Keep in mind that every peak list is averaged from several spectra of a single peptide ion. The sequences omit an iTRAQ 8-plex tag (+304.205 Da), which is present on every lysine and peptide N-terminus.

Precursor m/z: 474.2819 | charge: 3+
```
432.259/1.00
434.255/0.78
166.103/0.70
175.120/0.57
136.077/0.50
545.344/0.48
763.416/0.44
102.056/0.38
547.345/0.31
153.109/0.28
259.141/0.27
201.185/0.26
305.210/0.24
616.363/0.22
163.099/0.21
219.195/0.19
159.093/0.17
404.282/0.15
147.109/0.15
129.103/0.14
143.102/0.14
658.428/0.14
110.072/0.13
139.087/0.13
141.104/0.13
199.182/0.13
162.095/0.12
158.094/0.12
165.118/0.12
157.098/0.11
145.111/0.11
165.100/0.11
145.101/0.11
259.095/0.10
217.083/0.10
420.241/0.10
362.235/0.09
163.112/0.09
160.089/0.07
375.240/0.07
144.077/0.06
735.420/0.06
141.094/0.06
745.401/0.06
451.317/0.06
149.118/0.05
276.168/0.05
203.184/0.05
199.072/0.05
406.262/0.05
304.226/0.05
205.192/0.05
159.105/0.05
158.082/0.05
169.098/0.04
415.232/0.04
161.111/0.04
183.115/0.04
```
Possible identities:
  ELSELIGVTR	confident
Calculated monoisotopic mass: 1419.8240 Da; Backbone bonds with an ion: 8 of 9; Protein: Fatty acid metabolism regulator protein (fadR, P0A8V6)
Assignments: 432.259 -> y4+, 434.255 -> b1+, 175.120 -> y1+, 545.344 -> y5+, 763.416 -> b4+, 102.056 -> imm. E, 547.345 -> b2+, 259.141 -> y2-NH3+, 305.210 -> whole tag, 616.363 -> b3-H2O+, 129.103 -> int. GV-CO, 658.428 -> y6+, 158.094 -> y1-NH3+, 157.098 -> int. GV, 217.083 -> int. SE, 375.240 -> y3+, 735.420 -> a4+, 745.401 -> b4-H2O+, 276.168 -> y2+, 199.072 -> int. SE-H2O, 406.262 -> a1+, 415.232 -> y4-NH3+

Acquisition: organism=Escherichia coli. Fragmented by HCD.